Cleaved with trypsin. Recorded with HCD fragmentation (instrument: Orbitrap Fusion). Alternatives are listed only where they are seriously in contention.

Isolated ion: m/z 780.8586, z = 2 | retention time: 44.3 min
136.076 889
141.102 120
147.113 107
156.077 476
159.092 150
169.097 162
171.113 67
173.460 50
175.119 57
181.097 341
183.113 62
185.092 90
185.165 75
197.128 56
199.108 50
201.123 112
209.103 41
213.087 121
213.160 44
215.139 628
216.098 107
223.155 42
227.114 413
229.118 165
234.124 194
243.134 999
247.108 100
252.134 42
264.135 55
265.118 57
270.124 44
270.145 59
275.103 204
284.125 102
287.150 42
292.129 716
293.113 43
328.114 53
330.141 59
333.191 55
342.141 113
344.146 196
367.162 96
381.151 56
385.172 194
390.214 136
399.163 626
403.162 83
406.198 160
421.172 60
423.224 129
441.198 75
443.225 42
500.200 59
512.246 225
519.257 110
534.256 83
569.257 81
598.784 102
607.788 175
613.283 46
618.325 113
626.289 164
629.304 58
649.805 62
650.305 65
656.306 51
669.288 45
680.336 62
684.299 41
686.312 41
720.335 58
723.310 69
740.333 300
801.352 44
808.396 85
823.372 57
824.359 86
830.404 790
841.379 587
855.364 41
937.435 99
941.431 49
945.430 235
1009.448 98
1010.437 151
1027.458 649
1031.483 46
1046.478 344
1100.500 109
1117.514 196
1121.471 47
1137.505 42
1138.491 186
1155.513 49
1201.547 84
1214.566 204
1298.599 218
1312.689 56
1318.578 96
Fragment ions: 136.076 = immonium Y, 156.077 = y1, 159.092 = immonium W, 171.113 = internal IG, 209.103 = y2-18, 215.139 = a2, 216.098 = internal TN, 227.114 = y2, 243.134 = b2, 264.135 = internal YQ-28, 265.118 = internal EY-28, 275.103 = internal EY-18, 292.129 = internal YQ, 293.113 = internal EY, 330.141 = internal TNN, 342.141 = y3, 381.151 = y4-18, 399.163 = y4, 403.162 = internal EYQ-18, 406.198 = b3, 421.172 = internal EYQ, 443.225 = internal TNNI, 512.246 = y5, 534.256 = b4, 569.257 = y10-18^2, 626.289 = y6, 720.335 = b5, 723.310 = y7-17, 740.333 = y7, 823.372 = y8-18, 824.359 = y8-17, 841.379 = y8, 1009.448 = y9-18, 1010.437 = y9-17, 1027.458 = y9, 1137.505 = y10-18, 1138.491 = y10-17, 1155.513 = y10, 1318.578 = y11
Putative peptide: LEYQWTNNIGDAH - secure, 99%
Mods: none
Formula: C69H97N19O23
Theoretical neutral mass: 1559.7005 Da
Precursor mass error: +1.4 ppm
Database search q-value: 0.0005
Observed mass: 1559.703 Da
Termini: one end was not made by the enzyme
Stretches of unproven order: L1-E2